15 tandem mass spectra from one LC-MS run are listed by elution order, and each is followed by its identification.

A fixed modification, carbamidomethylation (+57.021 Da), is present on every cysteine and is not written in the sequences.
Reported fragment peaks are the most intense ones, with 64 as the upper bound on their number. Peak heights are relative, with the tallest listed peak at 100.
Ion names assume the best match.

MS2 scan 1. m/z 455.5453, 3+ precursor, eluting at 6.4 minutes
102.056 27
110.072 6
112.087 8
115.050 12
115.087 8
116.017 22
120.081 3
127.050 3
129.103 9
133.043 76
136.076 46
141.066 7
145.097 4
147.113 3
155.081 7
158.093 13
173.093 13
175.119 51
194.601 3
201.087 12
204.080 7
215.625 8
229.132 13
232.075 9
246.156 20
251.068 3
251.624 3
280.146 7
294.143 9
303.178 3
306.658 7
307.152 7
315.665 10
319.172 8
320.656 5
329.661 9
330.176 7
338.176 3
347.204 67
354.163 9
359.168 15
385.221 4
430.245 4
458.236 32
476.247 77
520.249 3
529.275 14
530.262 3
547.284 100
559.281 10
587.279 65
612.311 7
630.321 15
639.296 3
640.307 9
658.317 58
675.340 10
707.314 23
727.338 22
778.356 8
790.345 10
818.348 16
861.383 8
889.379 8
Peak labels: y1 +R = 175.119, y2 +A = 246.156, y3 +T = 347.204, y4 +E = 476.247, y5 +A = 547.284, y6 +C = 707.314, y6++ = 354.163, y7 +A = 778.356, y11++ = 639.296, b3 +SDR = 359.168, b4 +V = 458.236, b5 +E = 587.279, b5++ = 294.143, b6 +A = 658.317, b6++ = 329.661, b7 +C = 818.348, b8 +A = 889.379, y1-NH3 = 158.093, y2-NH3 = 229.132, y3-NH3 = 330.176, y5-H2O = 529.275, y5-NH3 = 530.262, b6-H2O = 640.307, b6-H2O++ = 320.656, a5 = 559.281, a6 = 630.321, TA-CO internal = 145.097, TA-H2O internal = 155.081, TA internal = 173.093, EA internal = 201.087, AC-CO internal = 204.080, AC internal = 232.075, RVE internal = 385.221, imm. E = 102.056, imm. R-NH3 = 112.087, imm. C(cam) = 133.043
Likeliest peptide: SDRVEACAETAR
Match confidence: 99%
Error: -0.7 ppm
Share of listed intensity explained: 77%
Bonds covered: 10 of 11
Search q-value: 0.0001

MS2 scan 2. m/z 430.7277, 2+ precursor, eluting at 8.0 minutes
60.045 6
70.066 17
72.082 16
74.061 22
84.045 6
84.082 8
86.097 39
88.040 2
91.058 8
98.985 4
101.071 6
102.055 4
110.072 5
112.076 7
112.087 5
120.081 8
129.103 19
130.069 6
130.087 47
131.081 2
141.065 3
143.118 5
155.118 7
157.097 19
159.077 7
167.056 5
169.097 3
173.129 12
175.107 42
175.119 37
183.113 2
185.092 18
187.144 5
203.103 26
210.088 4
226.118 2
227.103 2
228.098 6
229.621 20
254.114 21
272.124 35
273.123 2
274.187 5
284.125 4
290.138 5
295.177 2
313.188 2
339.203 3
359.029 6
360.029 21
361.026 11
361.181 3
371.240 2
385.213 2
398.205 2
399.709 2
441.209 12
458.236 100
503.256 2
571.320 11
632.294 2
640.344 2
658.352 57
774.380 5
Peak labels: y1 +R = 175.119, y3 +AD = 361.181, y4 +P = 458.236, y4++ = 229.621, y5 +I = 571.320, y6 +S = 658.352, b2 +TT = 203.103, b3 +S = 290.138, y2-NH3 = 273.123, y4-NH3 = 441.209, y6-H2O = 640.344, b2-H2O = 185.092, b3-H2O = 272.124, b4-H2O = 385.213, a1 = 74.061, a2 = 175.107, PA internal = 169.097, PAD internal = 284.125, imm. S = 60.045, imm. P = 70.066, imm. L/I = 86.097, imm. D = 88.040, imm. R-NH3 = 112.087
Likeliest peptide: TTSIPADR
Match confidence: 99%
Error: +1.0 ppm
Share of listed intensity explained: 60%
Bonds covered: 5 of 7
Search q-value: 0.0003

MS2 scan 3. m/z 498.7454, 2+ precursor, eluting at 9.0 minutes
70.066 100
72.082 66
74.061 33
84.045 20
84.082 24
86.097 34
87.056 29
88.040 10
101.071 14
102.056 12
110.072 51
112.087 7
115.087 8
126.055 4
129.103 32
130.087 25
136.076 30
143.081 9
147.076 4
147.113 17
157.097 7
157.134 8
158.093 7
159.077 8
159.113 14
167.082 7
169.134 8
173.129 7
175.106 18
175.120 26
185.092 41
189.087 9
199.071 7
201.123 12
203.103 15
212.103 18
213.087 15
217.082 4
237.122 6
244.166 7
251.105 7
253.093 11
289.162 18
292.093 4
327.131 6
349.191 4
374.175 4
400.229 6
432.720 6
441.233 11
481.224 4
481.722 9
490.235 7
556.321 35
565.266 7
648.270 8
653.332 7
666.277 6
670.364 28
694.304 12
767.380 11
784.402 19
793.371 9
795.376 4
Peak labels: y1 +R = 175.120, y2 +N = 289.162, y5 +GPL = 556.321, y6 +N = 670.364, y7 +N = 784.402, y8++ +P = 441.233, b2 +DP = 213.087, b3 +N = 327.131, y1-NH3 = 158.093, y6-NH3 = 653.332, y7-NH3 = 767.380, y8-NH3++ = 432.720, a1 = 88.040, a2 = 185.092, precursor-NH3++ = 490.235, imm. P = 70.066, imm. L/I = 86.097, imm. N = 87.056, imm. R-NH3 = 112.087
Likeliest peptide: DPNNGPLNR
Match confidence: 99%
Error: -2.2 ppm
Share of listed intensity explained: 41%
Bonds covered: 6 of 8
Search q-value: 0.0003

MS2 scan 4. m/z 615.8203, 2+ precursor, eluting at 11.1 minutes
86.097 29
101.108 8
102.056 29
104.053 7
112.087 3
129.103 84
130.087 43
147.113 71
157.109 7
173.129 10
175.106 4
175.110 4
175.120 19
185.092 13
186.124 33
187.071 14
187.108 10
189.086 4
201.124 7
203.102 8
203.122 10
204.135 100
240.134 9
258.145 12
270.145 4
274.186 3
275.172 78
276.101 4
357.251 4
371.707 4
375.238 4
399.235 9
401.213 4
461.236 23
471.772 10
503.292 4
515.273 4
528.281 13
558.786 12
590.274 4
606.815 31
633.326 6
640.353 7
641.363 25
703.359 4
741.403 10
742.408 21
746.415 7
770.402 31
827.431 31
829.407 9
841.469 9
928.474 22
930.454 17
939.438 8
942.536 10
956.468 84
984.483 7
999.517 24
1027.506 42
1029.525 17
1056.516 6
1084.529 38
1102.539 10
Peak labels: y1 +K = 147.113, y2 +G = 204.135, y3 +A = 275.172, y5 +GE = 461.236, y6 +E = 590.274, y7 +L = 703.359, b3 +RIE = 399.235, b4 +E = 528.281, b5 +L = 641.363, b6 +E = 770.402, b7 +G = 827.431, b8 +E = 956.468, b9 +A = 1027.506, b10 +G = 1084.529, y1-H2O = 129.103, y1-NH3 = 130.087, y2-H2O = 186.124, y2-NH3 = 187.108, y3-NH3 = 258.145, y10-H2O = 1056.516, b8-NH3 = 939.438, a6 = 742.408, a8 = 928.474, a9 = 999.517, precursor-H2O++ = 606.815, EG internal = 187.071, imm. L/I = 86.097, imm. K = 101.108, imm. E = 102.056, imm. R-NH3 = 112.087
Likeliest peptide: RIEELEGEAGK
Match confidence: 99%
Error: +0.7 ppm
Share of listed intensity explained: 78%
Bonds covered: 8 of 10
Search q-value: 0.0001

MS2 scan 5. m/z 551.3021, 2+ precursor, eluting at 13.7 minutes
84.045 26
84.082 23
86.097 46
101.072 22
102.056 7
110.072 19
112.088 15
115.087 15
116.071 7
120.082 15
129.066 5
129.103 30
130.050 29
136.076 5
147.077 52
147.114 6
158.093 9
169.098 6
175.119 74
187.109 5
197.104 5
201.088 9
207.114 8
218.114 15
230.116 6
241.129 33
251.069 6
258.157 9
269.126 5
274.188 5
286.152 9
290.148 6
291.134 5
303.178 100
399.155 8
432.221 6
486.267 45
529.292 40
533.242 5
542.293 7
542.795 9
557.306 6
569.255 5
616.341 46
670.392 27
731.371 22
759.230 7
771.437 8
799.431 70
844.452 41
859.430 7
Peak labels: y1 +R = 175.119, y2 +Q = 303.178, y3 +E = 432.221, y5 +AL = 616.341, y6 +D = 731.371, y7 +L = 844.452, b2 +TR = 258.157, b4 +LD = 486.267, b5 +A = 557.306, b6 +L = 670.392, b7 +E = 799.431, y1-NH3 = 158.093, y2-NH3 = 286.152, b2-NH3 = 241.129, a7 = 771.437, precursor-NH3++ = 542.795, imm. E-H2O = 84.045, imm. L/I = 86.097, imm. Q = 101.072, imm. E = 102.056, imm. R-NH3 = 112.088
Likeliest peptide: TRLDALEQR
Match confidence: 99%
Error: -3.8 ppm
Share of listed intensity explained: 63%
Bonds covered: 7 of 8
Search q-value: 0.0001

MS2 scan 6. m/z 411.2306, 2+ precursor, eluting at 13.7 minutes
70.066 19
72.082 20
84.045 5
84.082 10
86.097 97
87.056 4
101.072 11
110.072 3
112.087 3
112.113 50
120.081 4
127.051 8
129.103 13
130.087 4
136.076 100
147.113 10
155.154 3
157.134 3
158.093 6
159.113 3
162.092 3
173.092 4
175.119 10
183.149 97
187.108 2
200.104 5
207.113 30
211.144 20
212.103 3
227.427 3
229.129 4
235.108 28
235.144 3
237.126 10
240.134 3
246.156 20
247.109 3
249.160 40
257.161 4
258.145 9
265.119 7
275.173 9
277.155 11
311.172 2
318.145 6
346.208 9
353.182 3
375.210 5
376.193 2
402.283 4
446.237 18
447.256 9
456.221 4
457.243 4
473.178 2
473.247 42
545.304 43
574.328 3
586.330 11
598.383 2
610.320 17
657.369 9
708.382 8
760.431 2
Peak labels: y1 +R = 175.119, y2 +A = 246.156, y4 +AE = 446.237, y5 +V = 545.304, b2 +LY = 277.155, b4 +VA = 447.256, y1-NH3 = 158.093, y2-NH3 = 229.129, a2 = 249.160, imm. V = 72.082, imm. E-H2O = 84.045, imm. L/I = 86.097, imm. R-NH3 = 112.087, imm. Y = 136.076
Likeliest peptide: LYVAEAR
Match confidence: 98%
Error: +2.9 ppm
Share of listed intensity explained: 42%
Bonds covered: 5 of 6
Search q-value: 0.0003

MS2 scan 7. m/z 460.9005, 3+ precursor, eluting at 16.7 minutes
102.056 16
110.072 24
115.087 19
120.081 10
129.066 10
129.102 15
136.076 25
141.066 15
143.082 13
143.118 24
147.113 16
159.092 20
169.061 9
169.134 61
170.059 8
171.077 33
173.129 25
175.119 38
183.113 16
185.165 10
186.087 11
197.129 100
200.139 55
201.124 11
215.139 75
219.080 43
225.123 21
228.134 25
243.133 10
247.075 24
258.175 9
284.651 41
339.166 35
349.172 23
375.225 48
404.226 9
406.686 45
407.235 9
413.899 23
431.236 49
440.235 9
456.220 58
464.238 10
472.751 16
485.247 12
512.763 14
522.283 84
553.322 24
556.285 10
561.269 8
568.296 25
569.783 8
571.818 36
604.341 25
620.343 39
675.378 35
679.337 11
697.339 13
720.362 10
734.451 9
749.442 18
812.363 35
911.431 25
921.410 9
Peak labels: y1 +R = 175.119, y4 +GQA = 431.236, y5 +H = 568.296, y5++ = 284.651, y6 +E = 697.339, y6++ = 349.172, y7 +D = 812.363, y7++ = 406.686, y8 +V = 911.431, y8++ = 456.220, y9++ +I = 512.763, y10++ +N = 569.783, b2 +EL = 243.133, y10-NH3++ = 561.269, b2-H2O = 225.123, b3-H2O = 339.166, a1 = 102.056, a2 = 215.139, imm. H = 110.072
Likeliest peptide: ELNIVDEHGQAR
Match confidence: 99%
Error: +0.2 ppm
Share of listed intensity explained: 35%
Bonds covered: 8 of 11
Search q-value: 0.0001

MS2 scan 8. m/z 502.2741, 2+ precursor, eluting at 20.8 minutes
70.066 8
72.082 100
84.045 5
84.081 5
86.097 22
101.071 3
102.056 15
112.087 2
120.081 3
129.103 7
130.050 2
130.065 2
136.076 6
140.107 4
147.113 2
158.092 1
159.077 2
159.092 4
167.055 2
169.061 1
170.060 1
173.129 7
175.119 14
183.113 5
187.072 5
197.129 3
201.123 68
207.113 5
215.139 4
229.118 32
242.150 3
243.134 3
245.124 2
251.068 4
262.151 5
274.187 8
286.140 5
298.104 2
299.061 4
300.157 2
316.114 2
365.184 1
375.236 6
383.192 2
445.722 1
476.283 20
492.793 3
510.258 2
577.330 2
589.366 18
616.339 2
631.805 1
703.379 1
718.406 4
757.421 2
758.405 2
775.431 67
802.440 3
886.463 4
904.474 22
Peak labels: y1 +R = 175.119, y2 +S = 262.151, y3 +L = 375.236, y4 +T = 476.283, y5 +L = 589.366, y6 +E = 718.406, y7 +G = 775.431, y8 +E = 904.474, b2 +VE = 229.118, b3 +G = 286.140, y1-NH3 = 158.092, y2-NH3 = 245.124, y7-H2O = 757.421, y7-NH3 = 758.405, y8-H2O = 886.463, b5-H2O = 510.258, a2 = 201.123, EG-CO internal = 159.077, EG-H2O internal = 169.061, EG internal = 187.072, LT-H2O internal = 197.129, LT internal = 215.139, EL internal = 243.134, EGE-H2O internal = 298.104, GEL internal = 300.157, EGE internal = 316.114, imm. V = 72.082, imm. E-H2O = 84.045, imm. L/I = 86.097, imm. E = 102.056, imm. R-NH3 = 112.087
Likeliest peptide: VEGELTLSR
Match confidence: 99%
Error: -0.9 ppm
Share of listed intensity explained: 82%
Bonds covered: 8 of 8
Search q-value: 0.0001

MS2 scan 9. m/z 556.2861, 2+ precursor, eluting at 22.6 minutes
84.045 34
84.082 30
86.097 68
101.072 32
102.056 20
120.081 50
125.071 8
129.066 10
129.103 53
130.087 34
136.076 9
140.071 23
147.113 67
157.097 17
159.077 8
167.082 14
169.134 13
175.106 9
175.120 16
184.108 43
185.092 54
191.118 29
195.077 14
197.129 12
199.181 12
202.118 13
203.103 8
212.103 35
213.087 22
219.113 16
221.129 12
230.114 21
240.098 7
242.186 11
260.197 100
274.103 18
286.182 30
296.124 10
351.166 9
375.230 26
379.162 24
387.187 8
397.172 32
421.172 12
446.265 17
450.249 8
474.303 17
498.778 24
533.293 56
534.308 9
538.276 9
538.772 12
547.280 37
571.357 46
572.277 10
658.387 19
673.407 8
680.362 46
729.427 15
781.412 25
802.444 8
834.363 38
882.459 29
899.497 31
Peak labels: y1 +K = 147.113, y2 +L = 260.197, y4 +AD = 446.265, y5 +S = 533.293, y6 +F = 680.362, y7 +T = 781.412, y8 +T = 882.459, b2 +QT = 230.114, y1-H2O = 129.103, y1-NH3 = 130.087, y2-H2O = 242.186, b2-H2O = 212.103, b2-NH3 = 213.087, b8-H2O = 834.363, a1 = 101.072, a2 = 202.118, precursor-H2O++ = 547.280, SA internal = 159.077, TT-H2O internal = 185.092, TT internal = 203.103, SAD internal = 274.103, SADL internal = 387.187, FSAD internal = 421.172, imm. Q-NH3 = 84.045, imm. K-NH3 = 84.082, imm. L/I = 86.097, imm. F = 120.081
Likeliest peptide: QTTTFSADLK
Match confidence: 99%
Error: +1.7 ppm
Share of listed intensity explained: 59%
Bonds covered: 7 of 9
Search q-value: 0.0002
Another precursor seems to contribute: AFEQTCEAASPVVTR, charge 3, m/z 555.93; its peaks: y1 = 175.120, b2 = 219.113, y4 = 474.303, y5 = 571.357, y6 = 658.387, y7 = 729.427

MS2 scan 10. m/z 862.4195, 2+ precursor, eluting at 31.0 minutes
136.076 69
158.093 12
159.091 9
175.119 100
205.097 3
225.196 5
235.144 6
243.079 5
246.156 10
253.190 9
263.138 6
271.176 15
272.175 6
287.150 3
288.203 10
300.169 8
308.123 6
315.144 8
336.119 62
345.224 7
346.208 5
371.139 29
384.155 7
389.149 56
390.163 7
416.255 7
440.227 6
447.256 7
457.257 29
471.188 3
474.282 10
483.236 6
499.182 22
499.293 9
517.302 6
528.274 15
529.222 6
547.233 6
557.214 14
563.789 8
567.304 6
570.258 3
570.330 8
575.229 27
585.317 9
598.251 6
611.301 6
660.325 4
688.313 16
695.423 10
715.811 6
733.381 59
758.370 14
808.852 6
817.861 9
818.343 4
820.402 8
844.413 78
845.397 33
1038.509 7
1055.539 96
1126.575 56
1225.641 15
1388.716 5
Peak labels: y1 +R = 175.119, y5 = 611.301, y6 +F = 758.370, y9 +PTV = 1055.539, y9++ = 528.274, y10 +A = 1126.575, y10++ = 563.789, y11 +V = 1225.641, y12 +Y = 1388.716, b3 +DGY = 336.119, b4 +Y = 499.182, b5 +V = 598.251, y1-NH3 = 158.093, y9-NH3 = 1038.509, a3 = 308.123, a4 = 471.188, a5 = 570.258, YV-CO internal = 235.144, YV internal = 263.138, GYY internal = 384.155, imm. Y = 136.076
Likeliest peptide: DGYYVAPTVFQGHNR
Match confidence: 90%
Error: +7.6 ppm
Share of listed intensity explained: 47%
Bonds covered: 7 of 14
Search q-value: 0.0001

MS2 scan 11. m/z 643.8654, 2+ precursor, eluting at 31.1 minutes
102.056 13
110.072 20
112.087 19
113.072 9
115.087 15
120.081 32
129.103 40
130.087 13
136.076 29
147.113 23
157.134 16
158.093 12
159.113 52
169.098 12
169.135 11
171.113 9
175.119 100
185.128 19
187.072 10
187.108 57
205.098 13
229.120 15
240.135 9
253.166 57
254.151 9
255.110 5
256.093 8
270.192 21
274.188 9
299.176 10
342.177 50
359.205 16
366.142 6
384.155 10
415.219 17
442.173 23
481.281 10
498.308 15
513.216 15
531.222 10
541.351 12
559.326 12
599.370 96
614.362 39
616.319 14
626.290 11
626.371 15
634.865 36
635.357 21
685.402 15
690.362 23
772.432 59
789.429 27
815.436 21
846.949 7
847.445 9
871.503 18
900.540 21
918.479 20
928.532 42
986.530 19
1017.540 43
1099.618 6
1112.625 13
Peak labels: y1 +R = 175.119, y3 +PS = 359.205, y5 +SL = 559.326, y6 +M = 690.362, y7 +V = 789.429, y8 +E = 918.479, y9 +V = 1017.540, b2 +LR = 270.192, b4 +VE = 498.308, b7 +VMS = 815.436, b8 +L = 928.532, b10 +PS = 1112.625, y1-NH3 = 158.093, y3-NH3 = 342.177, b2-NH3 = 253.166, b4-NH3 = 481.281, a8 = 900.540, precursor-H2O++ = 634.865, precursor-NH3++ = 635.357, imm. E = 102.056, imm. R-NH3 = 112.087
Likeliest peptide: LRVEVMSLPSR
Match confidence: 90%
Lower-ranked matches: LRVEVM[+15.9949]ALPSR 5%
Another sequence also explains some of the peaks.
Error: -1.1 ppm
Share of listed intensity explained: 41%
Bonds covered: 8 of 10
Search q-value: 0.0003

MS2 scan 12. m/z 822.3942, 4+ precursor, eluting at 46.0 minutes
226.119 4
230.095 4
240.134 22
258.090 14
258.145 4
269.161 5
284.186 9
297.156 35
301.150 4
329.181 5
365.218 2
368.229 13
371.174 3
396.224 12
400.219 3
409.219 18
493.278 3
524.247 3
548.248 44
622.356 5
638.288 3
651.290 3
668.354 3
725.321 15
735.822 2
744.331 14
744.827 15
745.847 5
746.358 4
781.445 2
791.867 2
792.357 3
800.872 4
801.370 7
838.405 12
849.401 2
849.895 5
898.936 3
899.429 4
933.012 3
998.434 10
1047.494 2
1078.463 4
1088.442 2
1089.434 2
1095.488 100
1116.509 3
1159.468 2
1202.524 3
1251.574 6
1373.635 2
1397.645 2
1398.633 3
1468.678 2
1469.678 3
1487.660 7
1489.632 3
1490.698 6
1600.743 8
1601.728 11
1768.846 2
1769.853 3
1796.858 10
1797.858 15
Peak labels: y3 +SFR = 409.219, y4 +D = 524.247, y5 +N = 638.288, y6 +S = 725.321, y7 +I = 838.405, y8 +C = 998.434, y9 +P = 1095.488, y9++ = 548.248, y11 +GV = 1251.574, y14 +PAA = 1490.698, b3 +VSA = 258.145, b4 +A = 329.181, b5 +A = 400.219, b11 = 1116.509, b15 = 1487.660, b15++ = 744.331, b16 +L = 1600.743, b16++ = 800.872, b17++ +P = 849.401, b18 +V = 1796.858, b18++ = 898.936, y9-NH3 = 1078.463, b3-H2O = 240.134, b15-NH3++ = 735.822, b16-H2O++ = 791.867, b16-NH3++ = 792.357, PC-CO internal = 230.095, PC internal = 258.090, PAAG internal = 297.156, SAAA internal = 301.150, PVPA internal = 365.218, PCI internal = 371.174, PAAGV internal = 396.224, PVPAAG internal = 493.278, b15++ 13C = 744.827, b16++ 13C = 801.370, b18++ 13C = 899.429, b18 13C = 1797.858
Likeliest peptide: VSAAAGDCEVRNAADLPVPAAGVPCISNDSFR
Match confidence: 99%
Error: -0.9 ppm
Share of listed intensity explained: 81%
Bonds covered: 16 of 31
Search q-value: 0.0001

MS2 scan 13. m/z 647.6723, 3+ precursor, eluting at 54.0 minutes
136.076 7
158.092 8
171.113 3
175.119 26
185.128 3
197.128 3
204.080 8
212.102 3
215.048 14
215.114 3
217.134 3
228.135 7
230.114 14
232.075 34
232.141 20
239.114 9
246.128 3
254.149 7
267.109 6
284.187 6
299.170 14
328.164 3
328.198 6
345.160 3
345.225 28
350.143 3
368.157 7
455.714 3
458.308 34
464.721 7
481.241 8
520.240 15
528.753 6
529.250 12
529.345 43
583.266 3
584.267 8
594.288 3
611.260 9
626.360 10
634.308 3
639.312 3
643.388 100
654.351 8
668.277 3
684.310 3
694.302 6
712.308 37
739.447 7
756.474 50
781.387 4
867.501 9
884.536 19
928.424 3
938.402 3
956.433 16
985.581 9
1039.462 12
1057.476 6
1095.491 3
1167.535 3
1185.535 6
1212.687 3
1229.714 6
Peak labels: y1 +R = 175.119, y2 +G = 232.141, y3 +L = 345.225, y4 +L = 458.308, y5 +A = 529.345, y6 +N = 643.388, y7 +L = 756.474, y8 +Q = 884.536, y9 +T = 985.581, b2 +AC = 232.075, b3 +I = 345.160, b5 +EH = 611.260, b6 +T = 712.308, b8 +PF = 956.433, b9 +T = 1057.476, b10 +Q = 1185.535, y1-NH3 = 158.092, y2-NH3 = 215.114, y3-NH3 = 328.198, y6-NH3 = 626.360, y7-NH3 = 739.447, y8-NH3 = 867.501, b6-H2O = 694.302, b9-H2O = 1039.462, b9-H2O++ = 520.240, b10-H2O = 1167.535, b10-H2O++ = 584.267, a2 = 204.080, a5 = 583.266, a6 = 684.310, LG internal = 171.113, AL internal = 185.128, TQ-H2O internal = 212.102, LN internal = 228.135, TQ internal = 230.114, HT internal = 239.114, EH internal = 267.109, LNA internal = 299.170, EHT internal = 368.157, IEHT internal = 481.241
Likeliest peptide: ACIEHTPFTQLNALLGR
Match confidence: 99%
Error: +0.6 ppm
Share of listed intensity explained: 84%
Bonds covered: 13 of 16
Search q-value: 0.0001

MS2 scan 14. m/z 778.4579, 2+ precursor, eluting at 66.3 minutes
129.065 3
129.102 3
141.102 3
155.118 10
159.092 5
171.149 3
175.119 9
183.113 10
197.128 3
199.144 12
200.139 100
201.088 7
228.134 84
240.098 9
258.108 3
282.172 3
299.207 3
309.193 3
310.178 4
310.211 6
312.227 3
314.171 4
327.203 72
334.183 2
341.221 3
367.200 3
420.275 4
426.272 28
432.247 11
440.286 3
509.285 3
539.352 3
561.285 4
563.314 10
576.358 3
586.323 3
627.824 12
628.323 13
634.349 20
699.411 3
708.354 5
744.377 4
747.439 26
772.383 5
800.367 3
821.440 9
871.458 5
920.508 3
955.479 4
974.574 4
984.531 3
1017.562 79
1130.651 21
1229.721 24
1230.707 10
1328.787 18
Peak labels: y4 = 432.247, y5 +E = 561.285, y6 +F = 708.354, y7 +L = 821.440, y8 +V = 920.508, y9 +P = 1017.562, y9++ = 509.285, y10 +L = 1130.651, y11 +V = 1229.721, y12 +V = 1328.787, b2 +NI = 228.134, b3 +V = 327.203, b4 +V = 426.272, b5 +L = 539.352, y1-H2O = 129.102, b3-H2O = 309.193, b3-NH3 = 310.178, a2 = 200.139, a3 = 299.207, VV-CO internal = 171.149, PV internal = 197.128, VV internal = 199.144, VLP internal = 310.211, IVV internal = 312.227, PVLFE internal = 586.323
Likeliest peptide: NIVVLPVLFEGEVK
Match confidence: 99%
Error: -0.6 ppm
Share of listed intensity explained: 71%
Bonds covered: 9 of 13
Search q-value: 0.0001
Another precursor seems to contribute: EALASADQGADTVEQVIASTLSR, charge 3, m/z 778.06; its peaks: y1 = 175.119, b2 = 201.088, b3 = 314.171, y5 = 563.314, y6 = 634.349, y7 = 747.439

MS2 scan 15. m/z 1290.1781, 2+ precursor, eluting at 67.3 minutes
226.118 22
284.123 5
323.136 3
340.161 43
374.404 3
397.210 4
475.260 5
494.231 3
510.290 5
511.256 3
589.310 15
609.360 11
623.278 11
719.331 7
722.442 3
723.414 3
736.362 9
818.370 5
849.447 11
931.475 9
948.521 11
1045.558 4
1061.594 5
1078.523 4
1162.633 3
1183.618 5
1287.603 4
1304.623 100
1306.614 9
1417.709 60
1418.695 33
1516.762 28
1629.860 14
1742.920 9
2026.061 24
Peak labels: y4 = 475.260, y5 +N = 589.310, y7 +ND = 818.370, y8 +I = 931.475, y9 +F = 1078.523, y11 +PE = 1304.623, y12 +L = 1417.709, y13 +V = 1516.762, y14 +L = 1629.860, y15 +L = 1742.920, y18 +PGE = 2026.061, b11 = 1162.633, y11-NH3 = 1287.603, b10-H2O = 1045.558, PQ internal = 226.118, PGE internal = 284.123, PQN internal = 340.161, PGEL internal = 397.210, PGELL internal = 510.290, PGELLV internal = 609.360, PQNPGE internal = 623.278
Likeliest peptide: TIPQNPGELLVLPEFINDNAQTR
Match confidence: 99%
Error: +1.0 ppm
Share of listed intensity explained: 78%
Bonds covered: 11 of 22
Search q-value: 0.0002

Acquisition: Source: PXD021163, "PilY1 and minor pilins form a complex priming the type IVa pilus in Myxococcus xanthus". The sample analysed here came from Myxococcus xanthus DK 1622. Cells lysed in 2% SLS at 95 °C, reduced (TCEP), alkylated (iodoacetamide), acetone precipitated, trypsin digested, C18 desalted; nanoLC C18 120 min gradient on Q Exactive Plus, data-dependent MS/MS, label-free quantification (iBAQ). Experimental condition: strain: DK1622 derivative. The digestion used trypsin.